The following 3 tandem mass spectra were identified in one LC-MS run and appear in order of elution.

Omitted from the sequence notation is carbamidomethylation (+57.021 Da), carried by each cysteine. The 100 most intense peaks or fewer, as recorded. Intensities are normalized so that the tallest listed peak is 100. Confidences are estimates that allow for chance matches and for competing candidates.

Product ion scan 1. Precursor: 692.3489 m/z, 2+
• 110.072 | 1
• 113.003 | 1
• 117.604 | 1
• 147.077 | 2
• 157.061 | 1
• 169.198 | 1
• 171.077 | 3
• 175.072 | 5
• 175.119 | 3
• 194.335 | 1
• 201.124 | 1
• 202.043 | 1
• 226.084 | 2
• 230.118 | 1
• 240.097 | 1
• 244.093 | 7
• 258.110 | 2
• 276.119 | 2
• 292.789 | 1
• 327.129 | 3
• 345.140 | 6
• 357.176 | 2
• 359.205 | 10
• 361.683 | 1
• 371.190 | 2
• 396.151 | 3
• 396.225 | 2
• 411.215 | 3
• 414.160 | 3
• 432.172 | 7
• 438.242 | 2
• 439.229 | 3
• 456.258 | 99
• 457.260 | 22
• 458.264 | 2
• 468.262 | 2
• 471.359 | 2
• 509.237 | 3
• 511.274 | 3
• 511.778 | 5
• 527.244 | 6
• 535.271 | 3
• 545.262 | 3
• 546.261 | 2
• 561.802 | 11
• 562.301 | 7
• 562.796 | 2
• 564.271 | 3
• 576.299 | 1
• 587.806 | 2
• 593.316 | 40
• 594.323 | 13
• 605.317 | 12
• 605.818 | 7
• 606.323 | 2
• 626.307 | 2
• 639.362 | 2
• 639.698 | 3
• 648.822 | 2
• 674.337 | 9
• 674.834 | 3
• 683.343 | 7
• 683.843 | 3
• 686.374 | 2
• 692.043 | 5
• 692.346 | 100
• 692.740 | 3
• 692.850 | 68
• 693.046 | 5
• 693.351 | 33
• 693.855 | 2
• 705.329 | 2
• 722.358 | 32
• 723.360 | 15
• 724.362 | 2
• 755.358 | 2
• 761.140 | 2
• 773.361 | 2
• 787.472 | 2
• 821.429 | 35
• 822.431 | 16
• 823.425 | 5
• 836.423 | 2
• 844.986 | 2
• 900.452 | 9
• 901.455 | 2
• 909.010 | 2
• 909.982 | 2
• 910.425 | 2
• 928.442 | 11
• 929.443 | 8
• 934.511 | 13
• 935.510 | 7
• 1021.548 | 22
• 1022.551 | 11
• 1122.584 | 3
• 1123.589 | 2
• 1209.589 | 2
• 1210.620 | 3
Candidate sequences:
- SSSTSLVQ[Deamidated]HPPSR: firm
Observed mass: 1382.683 Da
Identified fragments: p++ 692.346, y4 456.258, p++ isotope 692.850, y5 593.316, y7 821.429, p++ 2nd isotope 693.351, y6 722.358, y9 1021.548, y4 isotope 457.260, y7 isotope 822.431, y6 isotope 723.360, y8 934.511, y5 isotope 594.323, y11++ 605.317, y9 isotope 1022.551, y10++ 561.802, b9 928.442, y3 359.205, b9 isotope 929.443, b5-H2O 432.172, y10++ isotope 562.301, y11++ isotope 605.818, p-H2O++ 683.343, b3-H2O 244.093, y8 isotope 935.510, b4-H2O 345.140, b2 175.072, b6-H2O 545.262, y1 175.119, p-H2O++ isotope 683.843, y9++ 511.274, y10 1122.584, y7++ 411.215, y4-NH3 439.229, b12 1209.589, y11++ 2nd isotope 606.323, p++ 3rd isotope 693.855, b9-H2O 910.425, y4-H2O 438.242, y6 2nd isotope 724.362, a2 147.077, b6-H2O isotope 546.261, y6-NH3 705.329, y10 isotope 1123.589, int(SST) 276.119, y4 2nd isotope 458.264, b8-H2O 773.361, int(SST-H2O) 258.110, y5-NH3 576.299, int(SL) 201.124, y6++ 361.683, b2-H2O 157.061, imm(H) 110.072

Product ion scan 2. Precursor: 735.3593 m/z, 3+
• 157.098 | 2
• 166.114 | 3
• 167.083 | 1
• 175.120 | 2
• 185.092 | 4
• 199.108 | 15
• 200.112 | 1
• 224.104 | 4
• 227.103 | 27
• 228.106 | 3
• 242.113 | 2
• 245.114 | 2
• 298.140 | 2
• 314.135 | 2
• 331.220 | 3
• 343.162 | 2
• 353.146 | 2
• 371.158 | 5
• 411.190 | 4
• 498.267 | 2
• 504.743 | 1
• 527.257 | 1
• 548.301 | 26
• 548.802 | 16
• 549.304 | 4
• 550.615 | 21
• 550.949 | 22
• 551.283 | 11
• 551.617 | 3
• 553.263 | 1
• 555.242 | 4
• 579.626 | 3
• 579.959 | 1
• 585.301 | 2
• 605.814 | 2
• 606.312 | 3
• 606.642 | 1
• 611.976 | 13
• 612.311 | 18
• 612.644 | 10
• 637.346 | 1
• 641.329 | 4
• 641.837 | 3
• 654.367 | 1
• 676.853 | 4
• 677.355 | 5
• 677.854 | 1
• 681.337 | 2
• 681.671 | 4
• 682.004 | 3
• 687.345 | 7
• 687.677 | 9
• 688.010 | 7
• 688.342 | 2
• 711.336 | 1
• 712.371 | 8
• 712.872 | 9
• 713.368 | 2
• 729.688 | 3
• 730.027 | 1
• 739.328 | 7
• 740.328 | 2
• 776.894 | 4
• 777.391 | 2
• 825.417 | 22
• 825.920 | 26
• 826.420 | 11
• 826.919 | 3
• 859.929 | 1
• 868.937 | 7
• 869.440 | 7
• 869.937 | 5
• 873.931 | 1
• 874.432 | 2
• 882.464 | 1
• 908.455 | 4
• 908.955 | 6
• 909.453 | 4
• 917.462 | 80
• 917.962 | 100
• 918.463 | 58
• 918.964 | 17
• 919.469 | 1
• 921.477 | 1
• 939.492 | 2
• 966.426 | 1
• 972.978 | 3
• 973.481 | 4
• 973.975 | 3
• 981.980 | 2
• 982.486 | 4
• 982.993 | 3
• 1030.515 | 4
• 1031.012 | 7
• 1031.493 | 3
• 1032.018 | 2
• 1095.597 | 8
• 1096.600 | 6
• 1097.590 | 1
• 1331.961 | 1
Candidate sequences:
- GSPEPSPEAAADGPTVSPPERR: firm
Observed mass: 2203.056 Da
Identified fragments: y18++ isotope 917.962, y18++ 917.462, y18++ 2nd isotope 918.463, int(PE) 227.103, y16++ isotope 825.920, y10++ 548.301, y16++ 825.417, y18++ 3rd isotope 918.964, y10++ isotope 548.802, int(PT) 199.108, y16++ 2nd isotope 826.420, y14++ isotope 712.872, y20+++ isotope 687.677, y14++ 712.371, y10 1095.597, y20+++ 2nd isotope 688.010, y20++ isotope 1031.012, y17++ 868.937, y17++ isotope 869.440, y20+++ 687.345, y10 isotope 1096.600, y18-NH3++ 908.955, b4 371.158, y17++ 2nd isotope 869.937, y13++ isotope 677.355, y18-NH3++ isotope 909.453, int(SP) 185.092, y19++ isotope 982.486, b3-H2O 224.104, y10++ 2nd isotope 549.304, y13++ 676.853, y20++ 1030.515, b6 555.242, y12++ 641.329, y19-NH3++ 973.481, y15++ 776.894, y18-H2O++ 908.455, int(SPEP) 411.190, y16++ 3rd isotope 826.919, int(PE) isotope 228.106, y2 331.220, y19++ 2nd isotope 982.993, p-NH3+++ 729.688, y19-H2O++ 972.978, y19-NH3++ isotope 973.975, y11++ isotope 606.312, y2++ 166.114, int(SP-CO) 157.098, y19++ 981.980, b3 242.113, int(PEA) 298.140, y14++ 2nd isotope 713.368, a4 343.162, y11++ 605.814, int(SPE) 314.135, y15++ isotope 777.391, y20+++ 3rd isotope 688.342, b4-H2O 353.146, y1 175.120, y5-NH3 637.346, int(PT) isotope 200.112, y13++ 2nd isotope 677.854, p-NH3+++ isotope 730.027, int(PSPEAA) 553.263, y5 654.367, int(SP-H2O) 167.083, y17-H2O++ 859.929

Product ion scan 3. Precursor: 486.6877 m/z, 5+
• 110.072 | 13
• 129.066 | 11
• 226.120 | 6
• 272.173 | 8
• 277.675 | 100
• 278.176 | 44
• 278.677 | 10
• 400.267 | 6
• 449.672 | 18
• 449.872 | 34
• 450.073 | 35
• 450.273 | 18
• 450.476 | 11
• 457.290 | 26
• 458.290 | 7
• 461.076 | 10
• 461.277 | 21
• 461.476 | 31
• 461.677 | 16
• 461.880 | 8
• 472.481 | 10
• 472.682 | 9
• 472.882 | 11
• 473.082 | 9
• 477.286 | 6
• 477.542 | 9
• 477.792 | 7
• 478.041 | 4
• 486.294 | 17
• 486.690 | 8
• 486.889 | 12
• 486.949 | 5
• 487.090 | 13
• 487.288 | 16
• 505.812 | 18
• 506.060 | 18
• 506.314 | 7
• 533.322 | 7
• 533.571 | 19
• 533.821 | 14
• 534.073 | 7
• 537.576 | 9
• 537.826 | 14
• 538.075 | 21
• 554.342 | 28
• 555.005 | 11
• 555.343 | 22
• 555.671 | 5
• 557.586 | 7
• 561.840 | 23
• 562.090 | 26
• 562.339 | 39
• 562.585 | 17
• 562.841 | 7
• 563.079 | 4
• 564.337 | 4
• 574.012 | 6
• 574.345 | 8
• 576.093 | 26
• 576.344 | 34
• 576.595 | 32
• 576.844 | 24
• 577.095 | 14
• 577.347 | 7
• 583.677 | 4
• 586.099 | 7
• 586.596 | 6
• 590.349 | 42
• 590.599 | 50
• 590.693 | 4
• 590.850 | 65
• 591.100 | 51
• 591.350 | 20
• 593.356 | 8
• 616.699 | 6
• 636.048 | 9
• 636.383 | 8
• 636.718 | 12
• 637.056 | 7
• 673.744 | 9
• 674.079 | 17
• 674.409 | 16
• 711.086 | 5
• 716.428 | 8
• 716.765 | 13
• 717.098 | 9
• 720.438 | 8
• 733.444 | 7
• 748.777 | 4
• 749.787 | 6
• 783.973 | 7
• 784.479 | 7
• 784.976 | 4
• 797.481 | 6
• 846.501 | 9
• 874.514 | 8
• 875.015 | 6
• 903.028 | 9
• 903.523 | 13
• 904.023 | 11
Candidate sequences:
- AGGPQLHLVIRRPLETHPGKPR: firm
Observed mass: 2428.402 Da
Identified fragments: y5++ 277.675, y5++ isotope 278.176, y19^5 2nd isotope 450.073, y19^5 isotope 449.872, y20^5 2nd isotope 461.476, y5 554.342, y4 457.290, y20^5 isotope 461.277, y19^5 449.672, y19^5 3rd isotope 450.273, y17+++ isotope 674.079, y20^5 3rd isotope 461.677, p^5 3rd isotope 487.288, y17+++ 2nd isotope 674.409, p^5 2nd isotope 487.090, y18+++ isotope 716.765, imm(H) 110.072, p^5 isotope 486.889, y16+++ 2nd isotope 636.718, y21^5 2nd isotope 472.882, b2 129.066, y5++ 2nd isotope 278.677, y20^5 461.076, y21^5 472.481, y21^5 3rd isotope 473.082, y17+++ 673.744, y16+++ 636.048, y18+++ 2nd isotope 717.098, y21^5 isotope 472.682, y2 272.173, y16+++ isotope 636.383, p^5 486.690, y18+++ 716.428, y4 isotope 458.290, y16+++ 3rd isotope 637.056, y3 400.267, y19+++ 748.777

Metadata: Sample: Homo sapiens. Cleaved with trypsin. These are HCD spectra.